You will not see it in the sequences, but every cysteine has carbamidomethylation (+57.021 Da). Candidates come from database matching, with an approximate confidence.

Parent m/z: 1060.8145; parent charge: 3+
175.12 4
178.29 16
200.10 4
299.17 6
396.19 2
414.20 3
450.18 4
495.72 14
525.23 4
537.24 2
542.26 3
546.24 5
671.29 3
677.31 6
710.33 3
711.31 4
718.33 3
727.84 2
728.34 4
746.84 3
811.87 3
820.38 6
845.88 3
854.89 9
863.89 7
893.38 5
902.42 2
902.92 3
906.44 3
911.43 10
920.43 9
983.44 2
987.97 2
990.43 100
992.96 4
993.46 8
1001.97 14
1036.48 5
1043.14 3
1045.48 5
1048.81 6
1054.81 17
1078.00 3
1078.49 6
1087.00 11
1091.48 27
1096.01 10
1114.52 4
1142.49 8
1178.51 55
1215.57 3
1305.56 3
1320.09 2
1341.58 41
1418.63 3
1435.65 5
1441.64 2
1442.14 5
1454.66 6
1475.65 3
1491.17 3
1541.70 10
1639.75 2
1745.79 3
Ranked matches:
- QAVDQWKEETGYGFSLYSTPSENLCDR (99%)
Elemental formula: C138H202N36O49S
Intensity explained: 89%
Bond coverage: 19 of 26
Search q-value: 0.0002
Source protein: Anaerobic ribonucleoside-triphosphate reductase (nrdD, P28903)
Location: 526-552
Neutral mass: 3179.422 Da
Order not shown by the fragments: Q1-A2, K7-E9, G11-Y12, S21-E22, N23-L24, C25-D26
Annotation: y8 = 990.43; y10 = 1178.51; y11 = 1341.58; y9 = 1091.48; p-H2O+++ = 1054.81; b17++ = 1001.97; y8++ = 495.72; b19-H2O++ = 1087.00; b19++ = 1096.01; y13 = 1541.70; b16-H2O++ = 911.43; b15-H2O++ = 854.89; b16++ = 920.43; b17-NH3++ = 993.46; b15++ = 863.89; y5 = 677.31; y12 = 1454.66; b14++ = 820.38; b3 = 299.17; b18++ = 1045.48; y7 = 893.38; b18-H2O++ = 1036.48; y9++ = 546.24; b12 = 1435.65; y24++ isotope = 1442.14; b6 = 728.34; b17-H2O++ = 992.96; y1 = 175.12; b6-NH3 = 711.31; b2 = 200.10; b5-NH3 = 525.23; y3 = 450.18; b9 = 1114.52; b12++ = 718.33; y15 = 1745.79; b12-NH3 = 1418.63; y11++ = 671.29; b6-H2O = 710.33; b4 = 414.20; b13++ = 746.84; b13-NH3 = 1475.65; b5 = 542.26; b14-NH3++ = 811.87; b10 = 1215.57; y25++ = 1491.17; y24++ = 1441.64; y22++ = 1320.09; b4-H2O = 396.19; y9-H2O++ = 537.24; y17++ = 983.44; y12++ = 727.84; b14 = 1639.75

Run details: Taxon: Escherichia coli. The study examines how the 30S ribosomal subunit is recruited to mRNAs by ribosomal protein bS1 and RNA polymerase, combining cryo-EM, single-molecule fluorescence and whole-cell cross-linking mass spectrometry. These runs are peptide size-exclusion fractions of one cross-linked E. coli sample enriched by RNA polymerase (RpoB) pull-down, each injected once or twice. Experimental condition: fraction: peptide SEC fraction 7. Enzyme used for proteolysis: trypsin. The mass spectrometer used was Orbitrap Fusion Lumos, with HCD as the fragmentation method.